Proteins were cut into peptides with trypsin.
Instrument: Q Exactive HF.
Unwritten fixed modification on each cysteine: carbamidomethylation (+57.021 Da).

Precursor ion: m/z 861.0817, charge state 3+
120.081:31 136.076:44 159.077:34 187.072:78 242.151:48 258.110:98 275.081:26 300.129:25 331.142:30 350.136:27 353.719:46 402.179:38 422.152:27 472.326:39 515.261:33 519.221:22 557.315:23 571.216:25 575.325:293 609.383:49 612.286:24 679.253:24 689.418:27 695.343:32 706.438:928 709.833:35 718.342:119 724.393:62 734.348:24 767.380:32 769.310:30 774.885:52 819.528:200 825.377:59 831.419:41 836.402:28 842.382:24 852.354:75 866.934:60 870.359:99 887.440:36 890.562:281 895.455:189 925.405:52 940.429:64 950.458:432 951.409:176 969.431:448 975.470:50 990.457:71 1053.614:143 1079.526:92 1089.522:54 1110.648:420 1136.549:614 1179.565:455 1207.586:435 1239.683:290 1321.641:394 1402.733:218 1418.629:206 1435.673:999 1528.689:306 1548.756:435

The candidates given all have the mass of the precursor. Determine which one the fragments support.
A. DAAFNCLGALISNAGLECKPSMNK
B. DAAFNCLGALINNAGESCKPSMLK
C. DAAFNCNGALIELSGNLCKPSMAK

Candidate B. Totals of matched b and y ions: 11 for A, 15 for B and 4 for C.

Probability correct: 0.99
Explained peaks: y5 (575.325); y9 (1079.526); y10 (1136.549); y11 (1207.586); y12 (1321.641); y13 (1435.673); y13^2+ (718.342); y14 (1548.756); y14^2+ (774.885); y15^2+ (831.419); y17^2+ (895.455); b2 (187.072); b3 (258.110); b5 (519.221); b6 (679.253); y5-18 (557.315); y13-17^2+ (709.833); a2 (159.077); internal LGA (242.151); internal NC (275.081); internal NNA (300.129); internal CLG (331.142); internal FNC (422.152); imm(F) (120.081)